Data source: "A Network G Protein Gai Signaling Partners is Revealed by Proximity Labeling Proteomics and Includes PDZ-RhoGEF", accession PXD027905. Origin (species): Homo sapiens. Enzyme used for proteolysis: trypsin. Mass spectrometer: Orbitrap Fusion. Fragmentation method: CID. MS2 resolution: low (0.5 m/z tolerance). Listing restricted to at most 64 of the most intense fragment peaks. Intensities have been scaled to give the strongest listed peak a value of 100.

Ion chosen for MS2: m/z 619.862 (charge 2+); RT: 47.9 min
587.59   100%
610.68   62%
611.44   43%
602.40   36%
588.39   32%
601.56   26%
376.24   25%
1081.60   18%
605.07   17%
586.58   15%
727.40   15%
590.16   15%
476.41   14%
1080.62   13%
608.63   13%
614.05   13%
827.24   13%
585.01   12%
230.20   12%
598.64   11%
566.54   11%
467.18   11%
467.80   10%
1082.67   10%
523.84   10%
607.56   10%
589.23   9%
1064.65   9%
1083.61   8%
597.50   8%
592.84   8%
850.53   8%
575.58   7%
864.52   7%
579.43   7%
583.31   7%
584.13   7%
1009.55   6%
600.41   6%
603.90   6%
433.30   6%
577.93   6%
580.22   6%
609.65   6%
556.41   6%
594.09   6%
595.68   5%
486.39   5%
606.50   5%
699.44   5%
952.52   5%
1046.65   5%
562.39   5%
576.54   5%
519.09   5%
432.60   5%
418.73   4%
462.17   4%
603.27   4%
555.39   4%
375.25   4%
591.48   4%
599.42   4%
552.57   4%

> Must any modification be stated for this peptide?
Yes, specifically a TMT 6/10/11-plex tag on the N-terminus.

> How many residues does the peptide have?
The peptide has 9 residues.

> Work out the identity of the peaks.
375.25 (y3); 476.41 (b7++); 486.39 (b3); 610.68 (precursor-H2O++); 699.44 (a5); 727.40 (b5); 952.52 (y8); 1046.65 (b8-H2O); 1064.65 (b8)

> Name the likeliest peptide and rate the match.
[TMT6plex]-GAQQIHSIR 0.99

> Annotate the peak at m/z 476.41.
It is b7++ at m/z 476.41: the first 7 residues (GAQQIHS), charge 2+.

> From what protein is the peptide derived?
Transcriptional repressor p66-alpha (GATAD2A, Q86YP4), residues 250 to 258.